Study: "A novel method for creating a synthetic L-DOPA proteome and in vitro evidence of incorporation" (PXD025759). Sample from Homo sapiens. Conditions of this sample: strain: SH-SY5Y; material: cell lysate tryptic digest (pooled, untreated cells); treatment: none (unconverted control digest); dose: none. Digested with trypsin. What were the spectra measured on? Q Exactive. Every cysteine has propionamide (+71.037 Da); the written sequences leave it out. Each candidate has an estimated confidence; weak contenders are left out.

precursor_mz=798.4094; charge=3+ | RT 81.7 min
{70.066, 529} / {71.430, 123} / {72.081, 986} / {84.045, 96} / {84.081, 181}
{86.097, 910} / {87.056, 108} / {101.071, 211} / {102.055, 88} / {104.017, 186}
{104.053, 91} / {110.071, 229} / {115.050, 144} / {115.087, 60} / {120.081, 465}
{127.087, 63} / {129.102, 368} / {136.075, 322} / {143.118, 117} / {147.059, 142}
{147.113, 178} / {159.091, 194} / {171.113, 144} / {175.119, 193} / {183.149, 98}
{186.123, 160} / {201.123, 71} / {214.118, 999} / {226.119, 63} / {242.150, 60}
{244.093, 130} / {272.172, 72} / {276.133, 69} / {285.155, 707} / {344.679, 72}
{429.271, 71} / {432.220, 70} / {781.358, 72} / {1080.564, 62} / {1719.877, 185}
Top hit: [+43.0058]-AVAFQNPQTHVIENLHAAAYR [30%]
Peak annotations: y1+ = 175.119, y6++ = 344.679, y15+ = 1719.877, b1+ = 115.050, b2+ = 214.118, b3+ = 285.155, b4+ = 432.220, a1+ = 87.056, a2+ = 186.123, int. VA-CO = 143.118, int. VA = 171.113, int. PQ = 226.119, int. EN = 244.093, int. FQ = 276.133, immonium P = 70.066, immonium V = 72.081, immonium E-H2O = 84.045, immonium L/I = 86.097, immonium Q = 101.071, immonium E = 102.055, immonium H = 110.071, immonium F = 120.081, immonium Y = 136.075